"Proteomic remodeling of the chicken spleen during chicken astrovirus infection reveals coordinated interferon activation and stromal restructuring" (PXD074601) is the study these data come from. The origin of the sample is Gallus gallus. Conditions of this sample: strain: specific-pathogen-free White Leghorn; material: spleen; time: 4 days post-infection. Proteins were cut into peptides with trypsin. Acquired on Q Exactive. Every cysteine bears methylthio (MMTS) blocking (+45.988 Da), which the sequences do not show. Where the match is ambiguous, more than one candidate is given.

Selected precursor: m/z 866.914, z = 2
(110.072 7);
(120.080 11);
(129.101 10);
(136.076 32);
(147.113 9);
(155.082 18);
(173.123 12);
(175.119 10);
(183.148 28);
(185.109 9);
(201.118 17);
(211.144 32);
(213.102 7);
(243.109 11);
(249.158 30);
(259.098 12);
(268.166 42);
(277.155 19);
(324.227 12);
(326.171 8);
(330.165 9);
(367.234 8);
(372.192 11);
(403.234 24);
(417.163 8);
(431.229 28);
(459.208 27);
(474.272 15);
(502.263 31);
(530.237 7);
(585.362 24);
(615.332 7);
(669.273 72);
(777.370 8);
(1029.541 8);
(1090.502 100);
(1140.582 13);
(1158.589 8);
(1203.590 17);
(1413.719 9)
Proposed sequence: CGLPILPSEGSDETIR (fairly high, 90%)
Elemental formula: C72H121N19O26S2; Calculated mass: 1731.8172 Da; Matched intensity: 30%; Backbone bonds with an ion: 6 of 15; Protein: LIM domain-containing protein 1 (LIMD1, A0A8V0Z1D9); Position in protein: 499-514; Protein's organism: Gallus gallus; Neutral mass: 1731.813 Da
Assigned peaks:
mz,ion
175.119,y1
268.166,int GLP
324.227,int LPI
417.163,b4
459.208,int DETI
777.370,y7
1090.502,y10
1203.590,y11
1413.719,y13